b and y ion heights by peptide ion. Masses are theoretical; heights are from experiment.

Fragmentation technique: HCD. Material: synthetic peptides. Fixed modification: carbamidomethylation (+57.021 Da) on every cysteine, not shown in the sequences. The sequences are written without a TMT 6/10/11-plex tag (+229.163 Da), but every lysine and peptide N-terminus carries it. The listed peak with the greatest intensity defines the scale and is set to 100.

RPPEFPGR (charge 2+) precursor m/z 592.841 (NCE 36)
```
175.119 (rel. int. 24) y1
232.140 (rel. int. 2) y2
329.193 (rel. int. 10) y3
355.213 (rel. int. 4) b4^2
386.271 (rel. int. 54) b1
400.208 (rel. int. 3) y7^2
428.748 (rel. int. 3) b5^2
476.262 (rel. int. 31) y4
477.274 (rel. int. 8) b6^2
605.304 (rel. int. 3) y5
702.357 (rel. int. 5) y6
709.419 (rel. int. 18) b4
799.410 (rel. int. 100) y7
856.488 (rel. int. 5) b5
1010.562 (rel. int. 15) b7
```

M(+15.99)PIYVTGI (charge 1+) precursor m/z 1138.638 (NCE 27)
```
290.171 (rel. int. 4) y3
377.206 (rel. int. 100) b1
389.239 (rel. int. 2) y4
474.258 (rel. int. 4) b2
552.303 (rel. int. 4) y5
587.342 (rel. int. 48) b3
750.406 (rel. int. 71) b4
762.440 (rel. int. 53) y7
849.474 (rel. int. 92) b5
950.522 (rel. int. 43) b6
1007.543 (rel. int. 16) b7
```

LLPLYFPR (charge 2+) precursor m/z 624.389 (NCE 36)
```
175.119 (rel. int. 15) y1
272.172 (rel. int. 23) y2
343.254 (rel. int. 83) b1
396.724 (rel. int. 3) y6^2
419.240 (rel. int. 7) y3
456.338 (rel. int. 80) b2
553.391 (rel. int. 4) b3
582.303 (rel. int. 7) y4
666.475 (rel. int. 55) b4
695.388 (rel. int. 5) y5
792.440 (rel. int. 100) y6
829.539 (rel. int. 64) b5
905.524 (rel. int. 56) y7
976.607 (rel. int. 25) b6
```

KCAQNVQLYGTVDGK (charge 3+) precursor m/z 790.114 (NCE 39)
```
294.218 (rel. int. 3) b1^2
374.233 (rel. int. 7) b2^2
376.276 (rel. int. 13) y1
409.752 (rel. int. 10) b3^2
433.297 (rel. int. 60) y2
473.781 (rel. int. 39) b4^2
530.802 (rel. int. 100) b5^2
548.324 (rel. int. 24) y3
580.337 (rel. int. 30) b6^2
587.428 (rel. int. 9) b1
644.366 (rel. int. 33) b7^2
647.393 (rel. int. 9) y4
700.908 (rel. int. 3) b8^2
747.459 (rel. int. 4) b2
748.440 (rel. int. 7) y5
805.462 (rel. int. 18) y6
818.496 (rel. int. 5) b3
946.554 (rel. int. 7) b4
968.525 (rel. int. 12) y7
1060.597 (rel. int. 20) b5
1081.609 (rel. int. 5) y8
1159.666 (rel. int. 5) b6
1209.668 (rel. int. 2) y9
1287.724 (rel. int. 3) b7
```

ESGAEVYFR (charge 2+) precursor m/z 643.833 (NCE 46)
```
175.119 (rel. int. 67) y1
322.187 (rel. int. 11) y2
359.213 (rel. int. 22) b1
446.245 (rel. int. 10) b2
485.251 (rel. int. 13) y3
503.266 (rel. int. 31) b3
574.303 (rel. int. 60) b4
584.319 (rel. int. 14) y4
703.346 (rel. int. 100) b5
713.362 (rel. int. 1) y5
784.399 (rel. int. 2) y6
802.414 (rel. int. 11) b6
841.420 (rel. int. 4) y7
928.452 (rel. int. 9) y8
965.478 (rel. int. 2) b7
```

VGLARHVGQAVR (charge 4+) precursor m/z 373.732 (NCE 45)
```
175.119 (rel. int. 100) y1
274.187 (rel. int. 24) y2
329.239 (rel. int. 52) b1
345.224 (rel. int. 28) y3
363.745 (rel. int. 60) b5^2
386.260 (rel. int. 91) b2
432.274 (rel. int. 7) b6^2
473.283 (rel. int. 7) y4
499.344 (rel. int. 60) b3
530.305 (rel. int. 17) y5
570.381 (rel. int. 38) b4
629.373 (rel. int. 3) y6
726.482 (rel. int. 12) b5
766.432 (rel. int. 2) y7
```

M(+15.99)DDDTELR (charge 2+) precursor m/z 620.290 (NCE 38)
```
175.119 (rel. int. 100) y1
288.203 (rel. int. 75) y2
377.206 (rel. int. 4) b1
417.246 (rel. int. 10) y3
492.233 (rel. int. 4) b2
518.293 (rel. int. 98) y4
607.260 (rel. int. 7) b3
633.320 (rel. int. 45) y5
722.286 (rel. int. 15) b4
748.347 (rel. int. 27) y6
823.334 (rel. int. 4) b5
863.374 (rel. int. 20) y7
952.377 (rel. int. 14) b6
1065.461 (rel. int. 4) b7
```

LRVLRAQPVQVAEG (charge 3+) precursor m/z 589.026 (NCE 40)
```
205.082 (rel. int. 4) y2
250.181 (rel. int. 1) b2^2
276.119 (rel. int. 2) y3
343.254 (rel. int. 1) b1
434.308 (rel. int. 2) b5^2
469.827 (rel. int. 3) b6^2
499.355 (rel. int. 2) b2
533.856 (rel. int. 10) b7^2
582.382 (rel. int. 7) b8^2
631.917 (rel. int. 41) b9^2
695.946 (rel. int. 100) b10^2
745.480 (rel. int. 19) b11^2
780.999 (rel. int. 7) b12^2
```

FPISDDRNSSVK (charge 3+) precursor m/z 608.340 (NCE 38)
```
376.276 (rel. int. 45) y1
377.239 (rel. int. 54) b1
460.280 (rel. int. 42) y6^2
474.291 (rel. int. 3) b2
475.344 (rel. int. 10) y2
517.793 (rel. int. 100) y7^2
530.785 (rel. int. 5) b7^2
562.376 (rel. int. 12) y3
587.375 (rel. int. 9) b3
587.806 (rel. int. 1) b8^2
618.823 (rel. int. 3) y9^2
631.322 (rel. int. 1) b9^2
649.408 (rel. int. 9) y4
674.407 (rel. int. 4) b4
674.838 (rel. int. 2) b10^2
675.365 (rel. int. 3) y10^2
723.891 (rel. int. 44) y11^2
763.451 (rel. int. 10) y5
789.434 (rel. int. 26) b5
904.461 (rel. int. 6) b6
```